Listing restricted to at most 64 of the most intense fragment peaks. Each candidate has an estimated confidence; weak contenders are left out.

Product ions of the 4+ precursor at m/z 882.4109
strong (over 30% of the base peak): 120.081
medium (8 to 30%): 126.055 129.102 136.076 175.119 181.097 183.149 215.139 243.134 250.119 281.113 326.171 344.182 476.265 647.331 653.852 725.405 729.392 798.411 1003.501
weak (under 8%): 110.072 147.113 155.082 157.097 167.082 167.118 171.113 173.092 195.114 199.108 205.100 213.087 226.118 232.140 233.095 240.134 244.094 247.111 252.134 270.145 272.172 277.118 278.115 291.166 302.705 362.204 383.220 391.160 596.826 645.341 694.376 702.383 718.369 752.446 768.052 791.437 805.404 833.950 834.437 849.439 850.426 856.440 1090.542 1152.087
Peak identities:
* 147.11 = y_1 +K
* 291.17 = y_3 +GS
* 362.20 = y_4 +A
* 729.39 = y_8
* 243.13 = b_2 +LE
* 344.18 = b_3 +T
* 129.10 = y_1-18
* 173.09 = y_4-17^2
* 798.41 = y_9-98
* 326.17 = b_3-18
* 215.14 = a_2
* 391.16 = internal FEN
* 694.38 = internal PPEEIK
* 120.08 = immonium F
* 136.08 = immonium Y
Proposed sequence: LETMFENYPPPEEIKS[Phospho]PVATFKS[Phospho]PQAAAGSK selected as M+2
Assignment confidence: 40%
Other candidates: LETMFENYPPPEEIKSPVAT[Phospho]FKS[Phospho]PQAAAGSK selected as M+2, 10%
The site of the modification is ambiguous.

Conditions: The biological source of the sample is Neurospora crassa. The sample: strain: FGSC 2489; genotype: wild type; medium: Vogel's salts, pre-grown on 2% sucrose; treatment: D-glucose; dose: 2 mM; time: 2 minute; extract: IMAC phosphopeptide enrichment. Protease: trypsin. The instrument used was Q Exactive.